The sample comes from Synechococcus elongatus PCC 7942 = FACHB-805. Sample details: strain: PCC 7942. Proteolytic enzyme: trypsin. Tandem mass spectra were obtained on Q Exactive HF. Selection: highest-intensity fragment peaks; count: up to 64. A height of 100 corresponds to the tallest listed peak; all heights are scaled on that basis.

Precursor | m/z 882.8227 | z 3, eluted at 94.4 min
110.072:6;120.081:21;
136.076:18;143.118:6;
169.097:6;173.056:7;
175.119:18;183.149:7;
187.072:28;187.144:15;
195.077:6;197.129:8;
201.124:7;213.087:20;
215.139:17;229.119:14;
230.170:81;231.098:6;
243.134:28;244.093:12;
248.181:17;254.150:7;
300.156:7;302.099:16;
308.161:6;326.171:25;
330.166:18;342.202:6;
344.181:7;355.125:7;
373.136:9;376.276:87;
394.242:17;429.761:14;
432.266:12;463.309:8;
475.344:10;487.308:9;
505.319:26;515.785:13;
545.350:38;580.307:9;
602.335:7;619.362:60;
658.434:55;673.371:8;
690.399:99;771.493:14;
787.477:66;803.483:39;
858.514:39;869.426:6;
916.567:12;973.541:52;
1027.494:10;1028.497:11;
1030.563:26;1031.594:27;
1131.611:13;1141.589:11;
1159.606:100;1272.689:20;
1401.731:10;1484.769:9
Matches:
#1 (tmt)-TTLLEADGELETIDLIANEK(tmt) (prob. 99%)
Error: +1.7 ppm; Intensity explained: 83%; Cleavages seen: 17 of 19; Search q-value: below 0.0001; From protein: DNA gyrase subunit A (gyrA, Q31RN3); Position in protein: 488-507; Organism: Synechococcus elongatus
Assignments: 1159.606 is b9; 690.399 is y4; 376.276 is y1; 230.170 is tag ion; 787.477 is b5; 619.362 is y3; 658.434 is b4; 973.541 is b7; 858.514 is b6; 803.483 is y5; 545.350 is b3; 187.072 is internal-AD; 243.134 is internal-LE; 1031.594 is y7; 505.319 is y2; 1030.563 is b8; 326.171 is internal-LET-H2O; 213.087 is internal-ET-H2O; 1272.689 is b10; 330.166 is internal-TID; 215.139 is internal-TL; 302.099 is internal-DGE; 187.144 is internal-TL-CO; 229.119 is internal-ID; 1131.611 is a9; 432.266 is b2; 916.567 is y6; 244.093 is internal-NE; 1141.589 is b9-H2O; 1401.731 is b11; 487.308 is y2-H2O; 1484.769 is b12-H2O; 373.136 is internal-EADG; 673.371 is y4-NH3; 197.129 is internal-TL-H2O; 300.156 is internal-GEL; 201.124 is internal-ID-CO; 602.335 is y3-NH3; 344.181 is internal-LET; 173.056 is internal-DG; 342.202 is internal-IDL; 231.098 is internal-ET